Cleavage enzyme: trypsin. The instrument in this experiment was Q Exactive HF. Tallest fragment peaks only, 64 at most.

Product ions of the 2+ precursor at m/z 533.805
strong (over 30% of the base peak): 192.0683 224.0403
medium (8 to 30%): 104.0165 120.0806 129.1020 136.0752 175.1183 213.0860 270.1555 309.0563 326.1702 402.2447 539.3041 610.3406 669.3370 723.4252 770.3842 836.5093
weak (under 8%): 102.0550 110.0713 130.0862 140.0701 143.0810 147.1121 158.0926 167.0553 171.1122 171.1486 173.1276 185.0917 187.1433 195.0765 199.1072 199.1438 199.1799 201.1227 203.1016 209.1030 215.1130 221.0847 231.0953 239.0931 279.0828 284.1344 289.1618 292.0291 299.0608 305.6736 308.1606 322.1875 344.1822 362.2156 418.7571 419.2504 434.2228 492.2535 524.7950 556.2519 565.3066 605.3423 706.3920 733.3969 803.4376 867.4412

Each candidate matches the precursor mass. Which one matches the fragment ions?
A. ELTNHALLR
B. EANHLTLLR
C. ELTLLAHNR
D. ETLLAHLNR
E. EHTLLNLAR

Option D: ETLLAHLNR. b and y ion matches: 4 for A, 1 for B, 7 for C, 13 for D and 1 for E.

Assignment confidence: 0.99
Fragment annotation:
102.0550	a1
110.0713	immonium H
158.0926	y1-NH3
175.1183	y1
203.1016	a2
213.0860	b2-H2O
231.0953	b2
270.1555	y4^2
289.1618	y2
305.6736	y5^2
322.1875	LAH internal
326.1702	b3-H2O
344.1822	b3
362.2156	y6^2
402.2447	y3
418.7571	y7^2
524.7950	p-H2O^2
539.3041	y4
610.3406	y5
706.3920	y6-NH3
723.4252	y6
836.5093	y7